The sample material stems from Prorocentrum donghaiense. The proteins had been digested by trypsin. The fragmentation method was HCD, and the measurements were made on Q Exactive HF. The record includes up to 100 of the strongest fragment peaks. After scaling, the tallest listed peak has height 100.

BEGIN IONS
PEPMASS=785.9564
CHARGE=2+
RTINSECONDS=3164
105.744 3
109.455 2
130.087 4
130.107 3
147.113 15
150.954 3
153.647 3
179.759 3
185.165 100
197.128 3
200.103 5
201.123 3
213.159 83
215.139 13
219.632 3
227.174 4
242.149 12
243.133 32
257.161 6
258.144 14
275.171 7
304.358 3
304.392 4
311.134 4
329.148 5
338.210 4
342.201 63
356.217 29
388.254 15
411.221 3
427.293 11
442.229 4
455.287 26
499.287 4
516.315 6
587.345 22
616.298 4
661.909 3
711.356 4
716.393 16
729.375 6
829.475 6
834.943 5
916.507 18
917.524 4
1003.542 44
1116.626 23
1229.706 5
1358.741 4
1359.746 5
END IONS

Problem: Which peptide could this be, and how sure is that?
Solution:
* VIELLSSLEAQIQK: very high

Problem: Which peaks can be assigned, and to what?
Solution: 130.087 [y1-NH3], 147.113 [y1], 185.165 [a2], 200.103 [internal AQ], 201.123 [internal LS], 213.159 [b2], 215.139 [internal IE-CO], 227.174 [internal LL], 242.149 [internal QI], 243.133 [internal IE], 257.161 [y2-H2O], 258.144 [y2-NH3], 275.171 [y2], 311.134 [internal EAQ-H2O], 329.148 [internal EAQ], 342.201 [b3], 356.217 [internal IEL], 388.254 [y3], 427.293 [a4], 442.229 [internal LEAQ], 455.287 [b4], 499.287 [y4-NH3], 516.315 [y4], 587.345 [y5], 716.393 [y6], 829.475 [y7], 916.507 [y8], 1003.542 [y9], 1116.626 [y10], 1229.706 [y11], 1358.741 [y12], 1359.746 [y12 iso1]

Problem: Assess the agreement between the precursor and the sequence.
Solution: The expected m/z is 785.9562, making the error +0.3 ppm.

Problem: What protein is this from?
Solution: Uncharacterized protein (PCOR1329_LOCUS79457, A0ABN9XT76, Prorocentrum cordatum), residues 1823 to 1836.

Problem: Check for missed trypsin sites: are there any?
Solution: Missed cleavages: none.

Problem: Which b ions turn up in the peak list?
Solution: b2, b3 and b4.